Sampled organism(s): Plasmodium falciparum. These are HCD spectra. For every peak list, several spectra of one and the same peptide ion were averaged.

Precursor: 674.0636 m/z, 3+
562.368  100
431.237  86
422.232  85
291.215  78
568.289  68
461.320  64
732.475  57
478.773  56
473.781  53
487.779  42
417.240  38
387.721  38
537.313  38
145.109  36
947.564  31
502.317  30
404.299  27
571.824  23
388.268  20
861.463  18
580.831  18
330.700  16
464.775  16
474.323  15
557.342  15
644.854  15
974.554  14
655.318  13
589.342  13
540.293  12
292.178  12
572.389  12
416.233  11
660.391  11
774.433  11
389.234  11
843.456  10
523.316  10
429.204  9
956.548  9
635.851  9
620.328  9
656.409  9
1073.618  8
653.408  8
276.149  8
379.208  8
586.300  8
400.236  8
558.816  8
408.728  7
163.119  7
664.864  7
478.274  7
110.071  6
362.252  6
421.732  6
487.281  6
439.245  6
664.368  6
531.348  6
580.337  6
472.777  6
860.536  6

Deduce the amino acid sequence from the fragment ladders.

Precursor record: m/z 674.0636 | charge 3+ | neutral mass 2019.169 Da.

Here is the y series, read from the C-terminus and starting from water plus a proton (19.018):
y1 291.215: +272.197 = K(+144.10)
y2 404.299: +113.084 = L/I
y3 461.320: +57.021 = G
y4 562.368: +101.048 = T
y6 732.475: +170.107 = a mass that would fit A + V, or G + L/I
y7 860.536: +128.061 = Q
y8 947.564: +87.028 = S
Going from the last y ion to the whole peptide (MH+): 1072.61 = an unassigned stretch

b ions in order from the N-terminus, measured from a proton (1.007):
b2 531.348: +530.341 = a mass that would fit K(+144.10) + N, after taking off the terminal +144.10
b3 660.391: +129.043 = E
b4 774.433: +114.042 = N
b5 861.463: +87.030 = S
b6 974.554: +113.091 = L/I
b7 1073.618: +99.064 = V

That gives {530.341}ENSLVSQ{170.107}TGLK(itraq4); these steps do not settle the rest. L = Leu or Ile.

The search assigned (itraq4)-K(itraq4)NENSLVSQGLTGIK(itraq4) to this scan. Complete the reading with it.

(itraq4)-K(itraq4)N accounts for the 530.341 gap (calc. 530.342).
GL accounts for the 170.107 gap (calc. 170.106).
The whole peptide comes to 2019.169 Da, against 2019.169 measured.

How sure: very strong
Fragment ions: 145.109 -> tag ion | 291.215 -> y1 | 330.700 -> b3++ | 379.208 -> b4-NH3++ | 387.721 -> b4++ | 404.299 -> y2 | 422.232 -> b5-H2O++ | 431.237 -> b5++ | 461.320 -> y3 | 478.773 -> b6-H2O++ | 487.779 -> b6++ | 531.348 -> b2 | 537.313 -> b7++ | 562.368 -> y4 | 571.824 -> b8-H2O++ | 580.831 -> b8++ | 635.851 -> b9-H2O++ | 644.854 -> b9++ | 660.391 -> b3 | 664.368 -> b10-H2O++ | 664.864 -> b10-H2O++ isotope | 732.475 -> y6 | 774.433 -> b4 | 843.456 -> b5-H2O | 860.536 -> y7 | 861.463 -> b5 | 947.564 -> y8 | 956.548 -> b6-H2O | 974.554 -> b6 | 1073.618 -> b7